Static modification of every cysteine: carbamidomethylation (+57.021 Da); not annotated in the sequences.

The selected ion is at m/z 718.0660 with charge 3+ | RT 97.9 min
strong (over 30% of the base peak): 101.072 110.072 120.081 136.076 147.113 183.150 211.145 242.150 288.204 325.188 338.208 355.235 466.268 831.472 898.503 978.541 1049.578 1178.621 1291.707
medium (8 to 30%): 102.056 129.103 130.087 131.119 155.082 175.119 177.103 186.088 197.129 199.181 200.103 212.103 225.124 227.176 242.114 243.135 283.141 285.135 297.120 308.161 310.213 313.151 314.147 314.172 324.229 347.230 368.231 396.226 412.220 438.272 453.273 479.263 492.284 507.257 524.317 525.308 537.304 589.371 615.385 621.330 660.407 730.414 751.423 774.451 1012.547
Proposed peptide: [Gln->pyro-Glu]-QLLQANPILEAFGNAK[GG]TVK
Assignment confidence: 99%
Calculated monoisotopic mass: 2151.1688 Da
Error: +3.4 ppm
Neutral mass: 2151.176 Da
Stretches of unproven order: Q1-L2, P7-I8, T17-V18
Assigned peaks: 120.081 [F immonium]; 831.472 [y(7)]; 338.208 [b(3)]; 978.541 [y(8)]; 101.072 [Q immonium]; 1049.578 [y(9)]; 1178.621 [y(10)]; 1291.707 [y(11)]; 147.113 [y(1)]; 466.268 [b(4)]; 325.188 [NPI internal]; 355.235 [LLQ internal]; 197.129 [a(2)]; 347.230 [y(3)]; 537.304 [b(5)]; 324.229 [PIL internal]; 310.213 [a(3)]; 453.273 [PILE internal]; 129.103 [y(1)-H2O]; 283.141 [ANP internal]; 774.451 [y(6)]; 751.423 [y(13)++]; 314.147 [QAN internal]; 225.124 [b(2)]; 130.087 [y(1)-NH3]; 660.407 [y(5)]; 396.226 [ANPI internal]; 589.371 [y(4)]; 102.056 [E immonium]; 438.272 [a(4)]; 314.172 [LEA internal]

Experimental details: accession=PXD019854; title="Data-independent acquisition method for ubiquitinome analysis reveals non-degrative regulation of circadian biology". Sample species: Homo sapiens. Sample details: strain: U2OS; material: cells; treatment: MG132 (proteasome inhibitor); dose: 10 µM; time: 4 h; medium: DMEM with 10% fetal bovine serum; extract: diGly (K-ε-GG) antibody enrichment; fraction: pool P1. Peptides were generated by digestion with trypsin. Peptides were fragmented with HCD and the spectra were recorded on Q Exactive.